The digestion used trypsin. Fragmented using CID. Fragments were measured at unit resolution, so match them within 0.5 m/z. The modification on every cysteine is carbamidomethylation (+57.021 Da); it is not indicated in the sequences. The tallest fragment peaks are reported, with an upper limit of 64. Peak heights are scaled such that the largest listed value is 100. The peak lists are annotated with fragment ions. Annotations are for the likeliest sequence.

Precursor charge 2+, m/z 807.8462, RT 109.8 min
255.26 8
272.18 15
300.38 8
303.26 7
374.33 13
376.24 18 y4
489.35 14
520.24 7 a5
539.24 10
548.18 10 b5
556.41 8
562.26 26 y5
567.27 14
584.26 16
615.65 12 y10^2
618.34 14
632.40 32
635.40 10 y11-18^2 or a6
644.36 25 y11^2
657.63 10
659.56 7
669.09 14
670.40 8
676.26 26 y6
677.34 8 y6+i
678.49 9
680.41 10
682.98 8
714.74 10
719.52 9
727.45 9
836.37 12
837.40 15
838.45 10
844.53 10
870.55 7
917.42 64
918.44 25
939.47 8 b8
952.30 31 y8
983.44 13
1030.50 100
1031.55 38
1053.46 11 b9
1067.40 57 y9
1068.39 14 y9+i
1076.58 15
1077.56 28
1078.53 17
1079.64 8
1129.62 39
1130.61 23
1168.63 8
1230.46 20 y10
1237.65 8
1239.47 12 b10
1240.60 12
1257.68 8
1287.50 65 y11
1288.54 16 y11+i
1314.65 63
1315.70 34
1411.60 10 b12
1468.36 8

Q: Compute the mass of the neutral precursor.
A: The calculation (m/z − 1.00728) × 2 returns 1613.678 Da.

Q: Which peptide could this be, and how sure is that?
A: DVLGYDM(+15.99)ENWGDGK (prob. 99%)

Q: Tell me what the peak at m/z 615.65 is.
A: m/z 615.65 is assigned as y10^2, that is, the last 10 residues (YDMENWGDGK), charge 2+.

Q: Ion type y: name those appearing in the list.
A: y4, y5, y6, y8, y9, y10 and y11.